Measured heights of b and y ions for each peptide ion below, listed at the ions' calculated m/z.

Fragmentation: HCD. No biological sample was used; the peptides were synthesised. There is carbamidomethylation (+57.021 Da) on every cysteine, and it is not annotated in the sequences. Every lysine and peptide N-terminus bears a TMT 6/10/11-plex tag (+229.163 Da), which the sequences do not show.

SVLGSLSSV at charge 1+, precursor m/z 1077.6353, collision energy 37
- 416.271	100 = b2
- 317.202	84 = b1
- 673.408	65 = b5
- 529.355	55 = b3
- 586.376	50 = b4
- 786.492	18 = b6
- 873.524	12 = b7
- 960.556	3 = b8
- 205.118	2 = y2
- 292.150	2 = y3

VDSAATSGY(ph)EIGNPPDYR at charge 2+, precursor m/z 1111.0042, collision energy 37
- 338.182	100 = y2
- 647.315	39 = y5
- 444.266	38 = b2
- 175.119	17 = y1
- 673.372	17 = b5
- 602.335	16 = b4
- 329.239	14 = b1
- 531.298	14 = b3
- 818.379	9 = y7
- 774.419	8 = b6
- 931.463	7 = y8
- 1290.545	5 = b10
- 861.452	4 = b7
- 918.473	4 = b8
- 1574.694	4 = b13
- 550.262	3 = y4
- 761.358	3 = y6
- 1161.503	3 = b9
- 1403.629	3 = b11
- 1777.743	3 = y16
- 453.209	2 = y3
- 1447.589	2 = y12
- 1460.651	2 = b12
- 1548.637	2 = y13
- 1883.826	2 = b16
- 1060.506	1 = y9
- 1360.557	1 = y11

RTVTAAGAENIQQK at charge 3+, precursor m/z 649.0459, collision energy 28
- 600.830	100 = b10(2+)
- 657.372	60 = b11(2+)
- 632.393	59 = y3
- 504.334	56 = y2
- 543.809	53 = b9(2+)
- 376.276	41 = y1
- 721.402	29 = b12(2+)
- 479.288	18 = b8(2+)
- 316.700	15 = y3(2+)
- 785.431	9 = b13(2+)
- 373.242	8 = y4(2+)
- 415.258	7 = b6(2+)
- 443.769	7 = b7(2+)
- 745.477	7 = y4
- 487.319	6 = b2
- 859.520	6 = y5
- 430.264	5 = y5(2+)
- 1086.610	4 = b9
- 1200.653	4 = b10
- 379.740	3 = b5(2+)
- 244.163	2 = b2(2+)
- 252.671	2 = y2(2+)
- 344.221	2 = b4(2+)
- 494.785	2 = y6(2+)
- 829.509	2 = b6
- 886.531	2 = b7
- 957.568	2 = b8
- 988.562	2 = y6
- 386.271	1 = b1
- 729.909	1 = y12(2+)
- 1313.737	1 = b11

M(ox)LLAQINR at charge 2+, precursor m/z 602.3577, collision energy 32
- 175.119	100 = y1
- 827.510	76 = y7
- 802.469	54 = b5
- 601.342	44 = y5
- 714.426	40 = y6
- 603.374	33 = b3
- 674.411	31 = b4
- 377.206	29 = b1
- 490.290	19 = b2
- 1029.596	18 = b7
- 530.305	15 = y4
- 289.162	12 = y2
- 402.246	11 = y3

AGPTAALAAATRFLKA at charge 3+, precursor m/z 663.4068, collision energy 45
- 627.366	100 = b5
- 301.207	66 = b1
- 358.229	36 = b2
- 556.329	26 = b4
- 120.081	24 = immonium F
- 811.488	24 = b7
- 844.506	22 = y15(2+)
- 882.525	17 = b8
- 953.562	13 = b9
- 815.996	11 = y14(2+)
- 1361.847	11 = y11
- 1177.725	9 = y9
- 1106.688	7 = y8
- 1533.931	7 = y13
- 589.366	6 = y9(2+)

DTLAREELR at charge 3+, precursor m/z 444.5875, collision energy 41
- 446.245	100 = b2
- 175.119	91 = y1
- 288.203	82 = y2
- 345.197	58 = b1
- 559.329	43 = b3
- 546.288	36 = y4
- 494.283	35 = y8(2+)
- 522.780	27 = b7(2+)
- 417.246	21 = y3
- 393.737	18 = b5(2+)
- 458.258	16 = b6(2+)
- 630.366	15 = b4
- 443.759	6 = y7(2+)
- 387.217	4 = y6(2+)
- 351.698	3 = y5(2+)
- 579.322	3 = b8(2+)
- 786.467	2 = b5